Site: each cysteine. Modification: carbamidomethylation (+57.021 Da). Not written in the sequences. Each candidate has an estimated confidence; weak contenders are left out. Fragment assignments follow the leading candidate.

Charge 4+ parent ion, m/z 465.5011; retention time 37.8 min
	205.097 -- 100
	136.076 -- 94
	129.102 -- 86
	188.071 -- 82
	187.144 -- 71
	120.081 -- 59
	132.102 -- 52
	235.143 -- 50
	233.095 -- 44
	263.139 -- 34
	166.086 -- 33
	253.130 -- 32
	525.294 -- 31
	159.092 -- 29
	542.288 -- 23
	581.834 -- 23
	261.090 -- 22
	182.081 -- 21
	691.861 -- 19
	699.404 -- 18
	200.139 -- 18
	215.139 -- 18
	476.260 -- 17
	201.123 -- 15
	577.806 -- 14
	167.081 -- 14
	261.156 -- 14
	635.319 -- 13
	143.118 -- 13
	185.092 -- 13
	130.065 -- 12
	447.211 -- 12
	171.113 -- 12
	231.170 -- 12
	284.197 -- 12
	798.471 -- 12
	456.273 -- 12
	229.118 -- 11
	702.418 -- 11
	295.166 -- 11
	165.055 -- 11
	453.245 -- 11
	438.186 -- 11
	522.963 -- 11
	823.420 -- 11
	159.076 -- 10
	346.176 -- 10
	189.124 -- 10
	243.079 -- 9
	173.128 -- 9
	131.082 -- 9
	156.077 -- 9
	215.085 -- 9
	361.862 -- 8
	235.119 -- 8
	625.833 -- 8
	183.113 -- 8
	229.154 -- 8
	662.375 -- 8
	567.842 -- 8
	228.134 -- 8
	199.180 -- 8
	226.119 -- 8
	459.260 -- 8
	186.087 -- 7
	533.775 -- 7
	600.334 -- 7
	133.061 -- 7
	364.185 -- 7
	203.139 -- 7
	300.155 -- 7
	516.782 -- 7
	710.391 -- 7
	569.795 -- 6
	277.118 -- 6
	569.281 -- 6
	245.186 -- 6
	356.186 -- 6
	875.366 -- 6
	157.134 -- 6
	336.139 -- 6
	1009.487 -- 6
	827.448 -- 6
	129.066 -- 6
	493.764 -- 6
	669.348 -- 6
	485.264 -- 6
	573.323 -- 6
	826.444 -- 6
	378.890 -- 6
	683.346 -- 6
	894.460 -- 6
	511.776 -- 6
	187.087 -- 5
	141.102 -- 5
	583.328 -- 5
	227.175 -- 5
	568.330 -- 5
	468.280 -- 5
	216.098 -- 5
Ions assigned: 133.061 y1, 261.156 y2, 131.082 y2^2, 493.764 y8^2, 542.288 y9^2, 361.862 y9^3, 577.806 y10^2, 635.319 y11^2, 691.861 y12^2, 263.139 b2, 364.185 b3, 533.775 y9-NH3^2, 683.346 y12-NH3^2, 346.176 b3-H2O, 459.260 b4-H2O, 235.143 a2, 226.119 APG internal, 300.155 IDA internal, 120.081 imm F, 136.076 imm Y
Peptide candidates:
1) YVTIIDAPGHRDFIKN: 0.99
Modifications: none; Calculated mass: 1857.9737 Da; Precursor error: +0.8 ppm; Backbone bonds with an ion: 9 of 15; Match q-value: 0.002; Observed mass: 1857.975 Da; Cleavage: one end was not made by the enzyme; Order taken from the database: Y1-V2, G9-I14

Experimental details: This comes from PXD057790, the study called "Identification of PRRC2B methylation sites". The sample under study is from Homo sapiens. Sample conditions: strain: HEK 293T; extract: chymotrypsin digest. The proteins had been digested by chymotrypsin. The spectra come from Q Exactive, and fragmentation was by HCD.